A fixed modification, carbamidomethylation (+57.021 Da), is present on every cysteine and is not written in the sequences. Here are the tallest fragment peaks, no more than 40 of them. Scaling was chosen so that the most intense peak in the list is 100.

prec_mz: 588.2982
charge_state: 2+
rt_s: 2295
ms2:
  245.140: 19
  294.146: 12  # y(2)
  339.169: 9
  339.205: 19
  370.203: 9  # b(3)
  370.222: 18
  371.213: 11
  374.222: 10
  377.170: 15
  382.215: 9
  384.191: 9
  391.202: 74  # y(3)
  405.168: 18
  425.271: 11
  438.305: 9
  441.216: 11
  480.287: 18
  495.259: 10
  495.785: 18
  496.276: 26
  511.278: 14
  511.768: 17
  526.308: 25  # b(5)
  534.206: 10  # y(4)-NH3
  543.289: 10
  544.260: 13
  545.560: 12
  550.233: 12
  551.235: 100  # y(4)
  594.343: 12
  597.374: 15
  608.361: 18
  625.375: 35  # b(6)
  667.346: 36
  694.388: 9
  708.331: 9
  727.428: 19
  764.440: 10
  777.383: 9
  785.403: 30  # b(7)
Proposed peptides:
  IQQVGVCPFQ - secure, 99%
Mods: only the fixed ones
Monoisotopic mass: 1174.5805 Da
Matched intensity: 39%
Bonds covered: 5 of 9
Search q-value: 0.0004
Neutral mass: 1174.582 Da
Cleavage: one end was not made by the enzyme
Order taken from the database: I1-Q3, V4-G5, F9-Q10

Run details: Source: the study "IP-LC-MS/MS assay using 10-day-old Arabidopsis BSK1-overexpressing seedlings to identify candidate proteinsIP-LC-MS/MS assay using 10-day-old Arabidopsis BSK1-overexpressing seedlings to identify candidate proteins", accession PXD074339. The sample is from Arabidopsis thaliana. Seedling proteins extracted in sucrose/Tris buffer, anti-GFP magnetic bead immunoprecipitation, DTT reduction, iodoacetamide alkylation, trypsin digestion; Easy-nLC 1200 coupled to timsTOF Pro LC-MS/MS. Sample details: material: seedlings; time: 10 days; extract: anti-GFP immunoprecipitation. Digest: trypsin. Instrument: timsTOF Pro (fragmentation by CID).